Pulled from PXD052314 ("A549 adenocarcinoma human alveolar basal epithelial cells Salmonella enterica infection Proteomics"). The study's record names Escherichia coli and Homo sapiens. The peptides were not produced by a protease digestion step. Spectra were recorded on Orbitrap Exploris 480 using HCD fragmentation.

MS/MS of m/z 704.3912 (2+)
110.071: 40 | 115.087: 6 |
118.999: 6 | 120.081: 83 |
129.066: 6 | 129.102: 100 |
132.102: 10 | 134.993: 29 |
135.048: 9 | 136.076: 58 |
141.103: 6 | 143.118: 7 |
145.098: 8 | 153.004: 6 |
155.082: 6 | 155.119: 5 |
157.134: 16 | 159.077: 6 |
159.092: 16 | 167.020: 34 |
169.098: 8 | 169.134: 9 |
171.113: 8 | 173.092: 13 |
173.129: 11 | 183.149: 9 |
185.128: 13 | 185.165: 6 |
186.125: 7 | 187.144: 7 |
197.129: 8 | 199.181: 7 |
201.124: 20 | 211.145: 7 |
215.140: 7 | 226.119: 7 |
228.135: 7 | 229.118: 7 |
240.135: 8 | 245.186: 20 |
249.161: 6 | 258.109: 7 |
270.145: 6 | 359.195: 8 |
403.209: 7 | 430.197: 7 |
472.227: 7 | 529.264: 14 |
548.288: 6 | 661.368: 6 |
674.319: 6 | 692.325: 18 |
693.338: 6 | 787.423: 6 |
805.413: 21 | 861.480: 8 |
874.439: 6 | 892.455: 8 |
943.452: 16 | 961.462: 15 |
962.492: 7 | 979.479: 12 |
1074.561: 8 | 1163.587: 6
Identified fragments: 132.102 (y(1)) | 245.186 (y(2)) | 173.092 (b(2)) | 430.197 (b(4)) | 529.264 (b(5)) | 692.325 (b(6)) | 805.413 (b(7)) | 892.455 (b(8)) | 979.479 (b(9)) | 1163.587 (b(11)) | 155.082 (b(2)-H2O) | 674.319 (b(6)-H2O) | 874.439 (b(8)-H2O) | 961.462 (b(9)-H2O) | 1074.561 (b(10)-H2O) | 145.098 (a(2)) | 359.195 (internal SSLA) | 136.076 (immonium Y)
Putative IDs:
- TAEQVYISSLALL | 0.99
Elemental formula: C64H106N14O21; Calculated monoisotopic mass: 1406.7657 Da; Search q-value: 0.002; Protein's organism: Homo sapiens; Precursor neutral mass: 1406.768 Da